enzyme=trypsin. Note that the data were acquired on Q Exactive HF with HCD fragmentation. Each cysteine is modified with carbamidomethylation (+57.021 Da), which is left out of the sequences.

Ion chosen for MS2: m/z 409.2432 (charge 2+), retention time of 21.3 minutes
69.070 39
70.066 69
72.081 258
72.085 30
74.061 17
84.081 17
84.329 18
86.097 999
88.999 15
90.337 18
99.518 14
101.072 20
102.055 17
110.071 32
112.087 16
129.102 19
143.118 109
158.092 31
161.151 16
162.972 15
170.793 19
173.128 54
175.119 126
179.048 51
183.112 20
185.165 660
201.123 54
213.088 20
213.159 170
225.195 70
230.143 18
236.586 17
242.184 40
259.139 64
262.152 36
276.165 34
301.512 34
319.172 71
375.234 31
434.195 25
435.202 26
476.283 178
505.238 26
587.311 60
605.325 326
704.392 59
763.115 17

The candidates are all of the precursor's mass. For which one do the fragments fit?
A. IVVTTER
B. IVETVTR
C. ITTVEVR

Select B (IVETVTR). A count of matched b and y ions gives 4 for A, 7 for B and 2 for C.

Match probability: 0.99
Peak assignments:
y1: 175.119
y2: 276.165
y3: 375.234
y4: 476.283
y5: 605.325
y6: 704.392
b2: 213.159
y1-NH3: 158.092
y2-NH3: 259.139
y5-H2O: 587.311
a2: 185.165
TV-CO internal: 173.128
TV-H2O internal: 183.112
TV internal: 201.123
V immonium: 72.081
T immonium: 74.061
L/I immonium: 86.097
E immonium: 102.055
R-NH3 immonium: 112.087